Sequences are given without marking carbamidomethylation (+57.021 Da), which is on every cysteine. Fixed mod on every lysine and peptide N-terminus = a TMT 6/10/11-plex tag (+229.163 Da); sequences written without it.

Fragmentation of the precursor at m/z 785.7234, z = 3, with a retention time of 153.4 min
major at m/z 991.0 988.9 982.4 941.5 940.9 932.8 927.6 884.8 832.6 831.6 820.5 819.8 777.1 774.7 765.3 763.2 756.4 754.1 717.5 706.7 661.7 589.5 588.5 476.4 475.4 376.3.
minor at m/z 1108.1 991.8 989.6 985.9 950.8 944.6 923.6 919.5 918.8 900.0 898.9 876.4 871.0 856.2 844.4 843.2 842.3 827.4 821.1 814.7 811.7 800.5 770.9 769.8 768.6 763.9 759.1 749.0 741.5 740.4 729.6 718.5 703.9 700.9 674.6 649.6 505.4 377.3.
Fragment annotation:
376.3	y1
377.3	y1 M+1
475.4	y2
476.4	y2 M+1
588.5	y3
589.5	y3 M+1
674.6	y9++
717.5	y4
718.5	y4 M+1
754.1	b10-H2O++
763.2	b10++
819.8	b11++
831.6	y5
832.6	y5 M+1
884.8	b12++
940.9	b13++
944.6	y6
Top candidate: HMSEFM[Oxidation]ECNLNELVK - 0.80 or HM[Oxidation]SEFMECNLNELVK - 0.15
Protein: Proteasome subunit alpha type-1 (PSMA1, P25786) | Protein positions: 175-189 | Observed mass: 2354.148 Da

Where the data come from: The analysed material came from Homo sapiens. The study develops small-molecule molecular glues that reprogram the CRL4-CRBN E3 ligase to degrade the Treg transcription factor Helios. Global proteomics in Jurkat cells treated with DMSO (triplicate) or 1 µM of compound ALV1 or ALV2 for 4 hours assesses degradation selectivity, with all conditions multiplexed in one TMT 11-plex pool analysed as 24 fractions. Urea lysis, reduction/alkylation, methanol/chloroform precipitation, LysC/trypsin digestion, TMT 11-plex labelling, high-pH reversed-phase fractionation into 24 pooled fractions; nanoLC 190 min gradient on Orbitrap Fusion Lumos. Recorded for this sample: run type: fraction series; strain: Jurkat; material: cells; health: T-cell acute lymphoblastic leukemia cell line; time: 4 hours; tmt channels: vehicle (DMSO) x3, ALV1 1 µM, ALV2 1 µM; fraction: 12. Proteolytic enzyme: trypsin. The instrument in this experiment was Orbitrap Fusion Lumos; ions were fragmented by CID. Fragment masses are of low resolution, good to about 0.5 m/z.